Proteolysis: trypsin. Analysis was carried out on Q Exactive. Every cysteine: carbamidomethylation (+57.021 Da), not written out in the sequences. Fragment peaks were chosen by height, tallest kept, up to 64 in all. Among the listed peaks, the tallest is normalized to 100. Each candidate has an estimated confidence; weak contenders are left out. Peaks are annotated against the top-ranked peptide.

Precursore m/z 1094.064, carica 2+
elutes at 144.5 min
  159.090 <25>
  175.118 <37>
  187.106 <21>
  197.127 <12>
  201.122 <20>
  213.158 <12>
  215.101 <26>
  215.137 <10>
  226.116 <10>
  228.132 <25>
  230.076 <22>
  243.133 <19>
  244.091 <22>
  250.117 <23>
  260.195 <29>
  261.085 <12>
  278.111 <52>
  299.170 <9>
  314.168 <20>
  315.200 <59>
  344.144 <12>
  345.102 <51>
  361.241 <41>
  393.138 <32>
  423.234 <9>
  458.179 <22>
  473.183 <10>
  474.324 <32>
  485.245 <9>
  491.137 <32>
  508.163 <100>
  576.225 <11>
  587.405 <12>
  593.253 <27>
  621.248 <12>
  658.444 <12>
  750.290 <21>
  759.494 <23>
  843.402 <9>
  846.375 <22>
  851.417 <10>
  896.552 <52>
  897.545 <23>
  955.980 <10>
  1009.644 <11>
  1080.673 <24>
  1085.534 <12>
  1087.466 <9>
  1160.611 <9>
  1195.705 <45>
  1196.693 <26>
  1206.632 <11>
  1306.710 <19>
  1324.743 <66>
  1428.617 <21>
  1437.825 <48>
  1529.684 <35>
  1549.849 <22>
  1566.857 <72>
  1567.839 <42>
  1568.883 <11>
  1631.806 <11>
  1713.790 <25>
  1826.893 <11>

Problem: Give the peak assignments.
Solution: 197.127 (internal LT-H2O) | 215.137 (internal LT) | 230.076 (internal ND) | 243.133 (internal IE) | 250.117 (a2) | 260.195 (y2) | 261.085 (b2-NH3) | 278.111 (b2) | 344.144 (internal DDI) | 345.102 (internal NDD) | 361.241 (y3) | 393.138 (b3) | 423.234 (internal AIHT) | 473.183 (internal DDIE) | 474.324 (y4) | 491.137 (b4-NH3) | 508.163 (b4) | 587.405 (y5) | 593.253 (a5) | 621.248 (b5) | 658.444 (y6) | 750.290 (b6) | 759.494 (y7) | 896.552 (y8) | 1009.644 (y9) | 1080.673 (y10) | 1085.534 (parent-NH3++) | 1195.705 (y11) | 1306.710 (y12-H2O) | 1324.743 (y12) | 1428.617 (b12) | 1437.825 (y13) | 1529.684 (b13) | 1549.849 (y14-NH3) | 1566.857 (y14) | 1713.790 (b15) | 1826.893 (b16)

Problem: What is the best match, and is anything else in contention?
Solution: YNDDIELEDAIHTAILTLK
Estimated probability: 0.99
Alternative assignments: none

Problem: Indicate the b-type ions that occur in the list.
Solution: b2, b3, b4, b5, b6, b12, b13, b15 and b16.

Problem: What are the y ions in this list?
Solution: y2, y3, y4, y5, y6, y7, y8, y9, y10, y11, y12, y13 and y14.